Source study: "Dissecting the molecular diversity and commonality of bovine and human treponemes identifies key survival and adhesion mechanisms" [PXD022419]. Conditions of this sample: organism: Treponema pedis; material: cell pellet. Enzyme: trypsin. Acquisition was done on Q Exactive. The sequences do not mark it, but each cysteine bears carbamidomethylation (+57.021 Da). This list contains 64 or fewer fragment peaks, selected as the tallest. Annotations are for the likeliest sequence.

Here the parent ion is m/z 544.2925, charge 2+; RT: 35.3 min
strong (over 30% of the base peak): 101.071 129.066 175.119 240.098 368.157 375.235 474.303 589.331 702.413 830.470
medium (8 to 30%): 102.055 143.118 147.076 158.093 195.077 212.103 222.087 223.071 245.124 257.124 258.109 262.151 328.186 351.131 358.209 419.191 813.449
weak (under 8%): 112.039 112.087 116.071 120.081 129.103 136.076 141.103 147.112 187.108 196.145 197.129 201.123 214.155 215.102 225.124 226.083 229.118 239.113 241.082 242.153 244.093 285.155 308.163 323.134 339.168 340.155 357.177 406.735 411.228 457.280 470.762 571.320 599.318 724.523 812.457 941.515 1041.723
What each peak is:
175.12,y1 +R
262.15,y2 +S
375.24,y3 +L
474.30,y4 +V
589.33,y5 +D
702.41,y6 +L
830.47,y7 +Q
258.11,b2 +EQ
158.09,y1-NH3
245.12,y2-NH3
358.21,y3-NH3
457.28,y4-NH3
571.32,y5-H2O
812.46,y7-H2O
813.45,y7-NH3
406.74,y7-H2O^2
470.76,y8-H2O^2
240.10,b2-H2O
241.08,b2-NH3
368.16,b3-H2O
102.06,a1
187.11,DV-CO internal
201.12,LS internal
215.10,DV internal
229.12,LD internal
257.12,QQ internal
328.19,LDV internal
357.18,QLD internal
101.07,immonium Q
112.09,immonium R-NH3
Putative peptide: EQQLDVLSR - 99%
Mods: none
Molecular formula: C45H78N14O17
Calculated mass: 1086.5669 Da
Mass error: +3.2 ppm
Cleavages seen: 7 of 8
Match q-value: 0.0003
Order not shown by the fragments: E1-Q2